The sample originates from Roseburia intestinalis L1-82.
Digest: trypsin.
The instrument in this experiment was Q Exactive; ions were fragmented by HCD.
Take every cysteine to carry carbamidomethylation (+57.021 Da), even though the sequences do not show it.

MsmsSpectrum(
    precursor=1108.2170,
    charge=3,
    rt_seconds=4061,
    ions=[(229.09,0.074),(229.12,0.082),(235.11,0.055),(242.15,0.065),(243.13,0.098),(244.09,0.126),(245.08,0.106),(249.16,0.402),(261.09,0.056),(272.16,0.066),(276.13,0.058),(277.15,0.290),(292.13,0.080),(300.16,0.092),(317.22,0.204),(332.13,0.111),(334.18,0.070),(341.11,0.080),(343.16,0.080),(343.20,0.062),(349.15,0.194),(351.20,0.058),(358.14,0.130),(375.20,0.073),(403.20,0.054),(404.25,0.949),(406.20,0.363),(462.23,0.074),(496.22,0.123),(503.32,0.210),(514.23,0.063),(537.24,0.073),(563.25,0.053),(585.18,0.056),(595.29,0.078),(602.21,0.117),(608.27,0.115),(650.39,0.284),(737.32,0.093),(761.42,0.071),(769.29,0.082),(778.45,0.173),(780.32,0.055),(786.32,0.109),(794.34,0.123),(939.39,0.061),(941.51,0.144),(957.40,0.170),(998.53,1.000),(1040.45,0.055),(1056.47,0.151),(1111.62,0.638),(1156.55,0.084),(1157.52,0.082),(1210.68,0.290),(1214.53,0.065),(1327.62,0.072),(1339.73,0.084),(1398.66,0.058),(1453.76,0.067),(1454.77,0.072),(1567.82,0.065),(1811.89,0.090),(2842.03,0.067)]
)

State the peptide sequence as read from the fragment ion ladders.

Neutral precursor mass: 3321.629 Da, from m/z 1108.2170 at charge 3+.

We read the y series from the C-terminus, starting from water plus a proton (19.018):
y(n) 317.22: +298.20 = a gap, not read here
y(n) 404.25: +87.03 = S
y(n) 503.32: +99.07 = V
y(n) 650.39: +147.07 = F
y(n) 778.45: +128.06 = Q
y(n) 941.51: +163.06 = Y
y(n) 998.53: +57.02 = G
y(n) 1111.62: +113.09 = L/I
y(n) 1210.68: +99.06 = V
y(n) 1339.73: +129.05 = E
y(n) 1453.76: +114.03 = N
y(n) 1567.82: +114.06 = N
y(n) 1811.89: +244.07 = a gap that fits D + E, or M(+15.99) + P (order open)
Intact peptide (MH+) less the final y ion: 1510.75 = a gap, not read here

Reading the b ions from the N-terminus, with a proton (1.007) as the start:
b2 277.15: +276.14 = a gap that fits L/I + Y (order open)
b3 406.20: +129.05 = E
b4 537.24: +131.04 = M
b5 608.27: +71.03 = A
b6 737.32: +129.05 = E
b7 794.34: +57.02 = G
b8 957.40: +163.06 = Y
b9 1056.47: +99.07 = V
b10 1157.52: +101.05 = T
b11 1214.53: +57.01 = G
b12 1327.62: +113.09 = L/I
b13 1398.66: +71.04 = A

Joining the ladders at b 1398.66 and y 1811.89: 113.09 = L/I

From these steps alone: [276.14]EMAEGYVTGLAL[244.07]NNEVLGYQFVS[298.20]. I and L are not distinguished.

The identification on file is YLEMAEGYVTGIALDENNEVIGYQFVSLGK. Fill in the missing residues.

276.14: YL, 276.147 by calculation
244.07: DE, 244.070 by calculation
298.20: LGK, 298.200 by calculation
The whole peptide comes to 3321.612 Da, against 3321.629 measured.

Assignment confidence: confident
What each peak is: y9 (998.53) | y4 (404.25) | y10 (1111.62) | a2 (249.16) | b3 (406.20) | y11 (1210.68) | b2 (277.15) | y6 (650.39) | y5 (503.32) | y3 (317.22) | int GYQ (349.15) | y7 (778.45) | b8 (957.40) | b9 (1056.47) | y8 (941.51) | int ENN (358.14) | int EN (244.09) | int GYQF (496.22) | b7 (794.34) | b5 (608.27) | int EMA (332.13) | int DE (245.08) | int LE (243.13) | b6 (737.32) | int ALD (300.16) | y16 (1811.89) | y12 (1339.73) | b10 (1157.52) | int LD (229.12) | int NEV (343.16) | int YQ (292.13) | int IGYQ (462.23) | int NN (229.09) | int QFV (375.20) | b4 (537.24) | b12 (1327.62) | y13+i (1454.77) | y7-NH3 (761.42) | int IGY (334.18) | y13 (1453.76) | int TGI (272.16) | y14 (1567.82) | int GIA (242.15) | b11 (1214.53) | int TGIA (343.20) | b8-H2O (939.39) | int QF (276.13) | b13 (1398.66) | int EM (261.09)